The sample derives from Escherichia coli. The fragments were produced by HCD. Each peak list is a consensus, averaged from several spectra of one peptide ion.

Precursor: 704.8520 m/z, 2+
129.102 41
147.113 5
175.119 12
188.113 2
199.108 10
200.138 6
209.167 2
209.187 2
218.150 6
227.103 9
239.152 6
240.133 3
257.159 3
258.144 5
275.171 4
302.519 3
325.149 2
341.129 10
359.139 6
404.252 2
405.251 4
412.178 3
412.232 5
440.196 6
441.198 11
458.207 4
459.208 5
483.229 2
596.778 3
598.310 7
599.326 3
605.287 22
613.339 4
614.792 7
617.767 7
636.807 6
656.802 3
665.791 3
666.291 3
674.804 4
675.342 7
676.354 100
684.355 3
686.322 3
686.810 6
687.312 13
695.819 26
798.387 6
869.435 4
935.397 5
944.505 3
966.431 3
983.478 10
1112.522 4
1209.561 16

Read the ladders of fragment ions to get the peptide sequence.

The precursor's neutral mass is 1407.689 Da, given m/z 704.8520 and charge 2+.

Take water plus a proton (19.018) as the start and read the y series from the C-terminus:
y1 147.113: +128.095 = K
y2 275.171: +128.058 = Q
y3 412.232: +137.061 = H
y4 598.310: +186.078 = W
y6 798.387: +200.077 = possibly A + E, or C + P
y7 869.435: +71.048 = A
y8 983.478: +114.043 = N
y9 1112.522: +129.044 = E
y10 1209.561: +97.039 = P
Mass difference, last y ion to MH+: 199.14 = possibly A + K

Result: <199.14>PENA<200.077>WHQK, incomplete where a mass is shown.

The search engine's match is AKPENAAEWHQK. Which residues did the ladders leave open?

Gap 199.14 -> AK (199.132)
Gap 200.077 -> AE (200.080)
Whole peptide: calculated 1407.690 Da, measured 1407.689.

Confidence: 99%
Peaks accounted for: 129.10 is y1-H2O, 147.11 is y1, 200.14 is b2, 257.16 is y2-H2O, 258.14 is y2-NH3, 275.17 is y2, 412.18 is internal PENA, 412.23 is y3, 458.21 is internal AAEW, 483.23 is y8-H2O^2, 596.78 is y10-NH3^2, 598.31 is y4, 605.29 is y10^2, 798.39 is y6, 869.44 is y7, 966.43 is y8-NH3, 983.48 is y8, 1112.52 is y9, 1209.56 is y10